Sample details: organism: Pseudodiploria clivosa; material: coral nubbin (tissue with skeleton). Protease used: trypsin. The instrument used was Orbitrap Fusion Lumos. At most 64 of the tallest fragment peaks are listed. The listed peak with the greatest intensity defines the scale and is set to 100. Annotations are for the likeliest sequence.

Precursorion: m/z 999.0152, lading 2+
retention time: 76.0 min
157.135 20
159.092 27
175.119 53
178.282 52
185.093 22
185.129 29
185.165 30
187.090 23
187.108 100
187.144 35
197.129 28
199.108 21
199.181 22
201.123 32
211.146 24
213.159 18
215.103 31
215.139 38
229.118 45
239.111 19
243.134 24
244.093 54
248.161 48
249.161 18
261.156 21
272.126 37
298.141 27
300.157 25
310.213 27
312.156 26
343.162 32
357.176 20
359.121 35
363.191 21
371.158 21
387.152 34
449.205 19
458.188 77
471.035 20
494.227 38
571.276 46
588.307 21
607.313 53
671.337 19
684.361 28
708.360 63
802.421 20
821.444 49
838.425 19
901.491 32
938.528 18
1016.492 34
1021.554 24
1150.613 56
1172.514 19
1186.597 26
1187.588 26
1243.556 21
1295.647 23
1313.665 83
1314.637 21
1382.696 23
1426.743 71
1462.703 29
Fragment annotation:
248.16 y2 +TK
363.19 y3 +D
494.23 y4 +M
607.31 y5 +I
708.36 y6 +T
821.44 y7 +L
1021.55 y9 +TV
1150.61 y10 +E
1313.67 y11 +Y
1426.74 y12 +L
215.10 b2 +N(deam)V
272.13 b3 +G
387.15 b4 +N(deam)
458.19 b5 +A
571.28 b6 +I
684.36 b7 +L
1295.65 y11-H2O
187.11 a2
157.14 int. AI-CO
185.13 int. AI
185.17 int. VL-CO
187.14 int. LT-CO
197.13 int. LT-H2O
201.12 int. TV
213.16 int. VL
215.14 int. LT
244.09 int. GN(deam)A
300.16 int. N(deam)AI
343.16 int. VGN(deam)A
357.18 int. GN(deam)AI
Peptide call: N(deam)VGN(deam)AILYETVLTIMDTK
Estimated confidence: 0.98
Mods: deamidation on N1 and deamidation on N4
Chemical formula: C88H145N19O31S
Precursor mass error: +4.2 ppm
Backbone bonds with an ion: 14 of 17
Measured neutral mass: 1996.016 Da
Order not fixed by the main ion series: N1-V2, T10-V11, T17-K18